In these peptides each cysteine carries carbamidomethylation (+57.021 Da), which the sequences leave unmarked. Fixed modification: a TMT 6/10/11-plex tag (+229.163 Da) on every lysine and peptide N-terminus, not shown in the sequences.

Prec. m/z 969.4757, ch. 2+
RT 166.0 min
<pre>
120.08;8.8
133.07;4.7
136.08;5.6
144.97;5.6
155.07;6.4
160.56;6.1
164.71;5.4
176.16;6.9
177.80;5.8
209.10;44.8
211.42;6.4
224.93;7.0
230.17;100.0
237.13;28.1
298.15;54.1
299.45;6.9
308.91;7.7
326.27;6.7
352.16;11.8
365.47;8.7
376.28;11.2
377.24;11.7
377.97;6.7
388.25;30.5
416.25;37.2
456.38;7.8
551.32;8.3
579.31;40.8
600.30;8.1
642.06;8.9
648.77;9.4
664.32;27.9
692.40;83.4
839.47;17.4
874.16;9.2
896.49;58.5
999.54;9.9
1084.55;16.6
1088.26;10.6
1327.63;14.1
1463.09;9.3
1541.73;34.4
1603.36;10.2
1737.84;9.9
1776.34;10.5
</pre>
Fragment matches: 120.08: F immonium; 136.08: Y immonium; 209.10: internal-HA; 230.17: whole tag; 237.13: internal-VH; 298.15: y(3)+; 352.16: internal-DVH; 388.25: a(1)+; 416.25: b(1)+; 551.32: a(2)+; 579.31: b(2)+; 692.40: b(3)+; 839.47: b(4)+; 896.49: b(5)+; 1084.55: b(7)+; 1327.63: b(9)+; 1541.73: b(11)+
Ranked matches:
- WYLFGMGNEVDVHAA (very high)
Chemical formula: C87[13C]4H129N20[15N]O24S
Error: +1.2 ppm
Bond coverage: 9 of 14
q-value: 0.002
Measured neutral mass: 1936.937 Da
Peptide ends: one end was not made by the enzyme
Residues whose order the peaks leave open: M6-G7, N8-E9, V10-D11, H13-A15

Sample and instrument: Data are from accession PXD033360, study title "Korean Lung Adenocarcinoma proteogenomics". Biological source: Homo sapiens. Sample details: material: lung tissue; clinical group: never-smoker lung adenocarcinoma without EGFR or ALK alteration; extract: tryptic peptides, high-pH reversed-phase fraction, global proteome; fraction: 12. Digestion of the proteins employed trypsin. The spectra come from Q Exactive, and fragmentation was by HCD.